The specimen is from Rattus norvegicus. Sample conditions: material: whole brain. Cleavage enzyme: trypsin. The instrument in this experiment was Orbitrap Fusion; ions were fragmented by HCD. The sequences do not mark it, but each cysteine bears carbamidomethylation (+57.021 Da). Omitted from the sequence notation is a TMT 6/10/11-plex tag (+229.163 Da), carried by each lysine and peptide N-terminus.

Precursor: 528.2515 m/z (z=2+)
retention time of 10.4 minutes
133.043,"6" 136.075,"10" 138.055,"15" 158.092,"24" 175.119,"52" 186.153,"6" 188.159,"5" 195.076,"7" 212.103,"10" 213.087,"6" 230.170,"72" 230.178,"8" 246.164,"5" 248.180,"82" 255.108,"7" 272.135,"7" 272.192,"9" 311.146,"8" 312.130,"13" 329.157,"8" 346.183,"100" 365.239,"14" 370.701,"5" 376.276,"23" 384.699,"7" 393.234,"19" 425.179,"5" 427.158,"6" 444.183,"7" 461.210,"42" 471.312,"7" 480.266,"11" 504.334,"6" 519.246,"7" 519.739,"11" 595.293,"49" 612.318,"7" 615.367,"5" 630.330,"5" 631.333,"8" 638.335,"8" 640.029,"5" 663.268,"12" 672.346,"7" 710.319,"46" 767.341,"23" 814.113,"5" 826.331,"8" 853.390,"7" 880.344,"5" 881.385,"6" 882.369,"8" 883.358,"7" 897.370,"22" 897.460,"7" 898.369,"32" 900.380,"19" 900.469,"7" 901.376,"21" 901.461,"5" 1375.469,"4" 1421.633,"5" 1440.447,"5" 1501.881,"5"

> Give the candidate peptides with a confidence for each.
YSDDGNR
Confidence: 0.99

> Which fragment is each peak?
136.075 immonium Y | 158.092 y1-NH3 | 175.119 y1 | 230.170 intact tag | 272.135 y2-NH3 | 329.157 y3-NH3 | 346.183 y3 | 365.239 a1 | 393.234 b1 | 444.183 y4-NH3 | 461.210 y4 | 480.266 b2 | 519.246 parent-H2O++ | 519.739 parent-NH3++ | 595.293 b3 | 663.268 y6 | 710.319 b4 | 767.341 b5 | 853.390 a6 | 881.385 b6

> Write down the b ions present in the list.
b1, b2, b3, b4, b5 and b6.

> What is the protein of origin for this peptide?
RAB11-binding protein RELCH (Relch, A0A8I5ZRA1), residues 192 to 198.

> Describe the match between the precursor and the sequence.
Computed m/z 528.2514, giving +0.2 ppm error.